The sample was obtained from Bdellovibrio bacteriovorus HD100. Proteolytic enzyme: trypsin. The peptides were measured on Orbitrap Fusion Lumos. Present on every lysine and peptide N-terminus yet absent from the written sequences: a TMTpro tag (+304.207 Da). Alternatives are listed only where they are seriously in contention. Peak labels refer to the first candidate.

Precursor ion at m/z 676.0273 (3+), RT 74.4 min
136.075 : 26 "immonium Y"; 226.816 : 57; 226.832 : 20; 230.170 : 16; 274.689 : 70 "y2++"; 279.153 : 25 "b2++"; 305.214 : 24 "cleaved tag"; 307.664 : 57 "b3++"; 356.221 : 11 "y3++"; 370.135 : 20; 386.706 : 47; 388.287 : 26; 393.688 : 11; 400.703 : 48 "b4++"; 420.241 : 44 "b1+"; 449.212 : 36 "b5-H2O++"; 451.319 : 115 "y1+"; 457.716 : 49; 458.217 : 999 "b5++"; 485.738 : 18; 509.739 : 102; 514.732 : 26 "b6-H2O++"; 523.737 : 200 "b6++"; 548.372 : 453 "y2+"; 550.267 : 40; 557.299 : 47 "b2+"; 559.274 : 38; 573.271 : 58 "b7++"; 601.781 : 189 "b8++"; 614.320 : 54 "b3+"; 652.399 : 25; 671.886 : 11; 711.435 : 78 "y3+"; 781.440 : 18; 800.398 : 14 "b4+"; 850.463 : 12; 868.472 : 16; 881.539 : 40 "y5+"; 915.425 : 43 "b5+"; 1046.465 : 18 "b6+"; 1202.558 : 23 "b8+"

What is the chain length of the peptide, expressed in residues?
It contains 12 residues.

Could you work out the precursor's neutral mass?
2025.060 Da, found by subtracting 1.00728 from the m/z and multiplying the difference by 3.

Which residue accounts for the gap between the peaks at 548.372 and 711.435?
Difference 163.063, in line with tyrosine (Y) (residue mass 163.063).

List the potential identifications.
DHGWDMVGLYPK [99%]

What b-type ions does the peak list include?
b1, b2, b3, b4, b5, b6, b7 and b8.

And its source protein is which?
CoA-binding domain-containing protein (Bd3659, Q6MH94), residues 40 to 51.

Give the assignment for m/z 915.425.
The peak at m/z 915.425 is b5+: the first 5 residues (DHGWD), charge 1+.